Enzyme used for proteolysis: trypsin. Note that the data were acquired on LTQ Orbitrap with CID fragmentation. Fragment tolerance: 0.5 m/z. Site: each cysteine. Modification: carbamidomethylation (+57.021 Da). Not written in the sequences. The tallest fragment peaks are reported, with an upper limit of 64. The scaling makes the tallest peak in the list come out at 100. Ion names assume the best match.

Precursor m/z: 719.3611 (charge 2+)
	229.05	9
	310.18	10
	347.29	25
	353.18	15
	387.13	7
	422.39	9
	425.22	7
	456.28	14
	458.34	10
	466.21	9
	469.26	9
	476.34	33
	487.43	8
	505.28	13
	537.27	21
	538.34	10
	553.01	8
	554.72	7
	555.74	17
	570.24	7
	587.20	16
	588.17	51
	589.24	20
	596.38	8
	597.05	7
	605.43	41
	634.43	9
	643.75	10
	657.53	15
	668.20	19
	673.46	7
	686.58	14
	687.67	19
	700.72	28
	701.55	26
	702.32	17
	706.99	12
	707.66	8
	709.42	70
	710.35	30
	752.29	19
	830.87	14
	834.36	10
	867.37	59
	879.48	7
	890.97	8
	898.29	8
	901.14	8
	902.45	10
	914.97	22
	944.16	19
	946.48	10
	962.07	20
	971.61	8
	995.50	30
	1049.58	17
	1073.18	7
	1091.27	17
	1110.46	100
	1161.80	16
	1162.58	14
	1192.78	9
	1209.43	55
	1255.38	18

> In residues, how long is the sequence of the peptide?
12 residues in total.

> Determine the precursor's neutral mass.
The value is 1436.708 Da, the product of (m/z − 1.00728) and 2.

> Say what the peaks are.
b2 229.05; b3-18 310.18; y3 347.29; y4 476.34; b5-18 553.01; y9(2+) 555.74; y10(2+) 605.43; b6-18 668.20; y6 752.29; y7 867.37; y8 995.50; b9 1091.27; y9 1110.46; y10 1209.43

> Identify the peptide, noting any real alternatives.
EVVDQDYLESIK [very strong, 99%]

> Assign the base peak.
Ion y9 is the peak at m/z 1110.46: the last 9 residues (DQDYLESIK), charge 1+.

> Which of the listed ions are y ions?
y3, y4, y6, y7, y8, y9 and y10.

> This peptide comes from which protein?
Molybdopterin-dependent oxidoreductase (FXB42_01835, A0A5D0WW32, Acetobacterium wieringae), residues 519 to 530 (not unique: other genes encoding it, 1).

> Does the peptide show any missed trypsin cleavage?
Count: 0.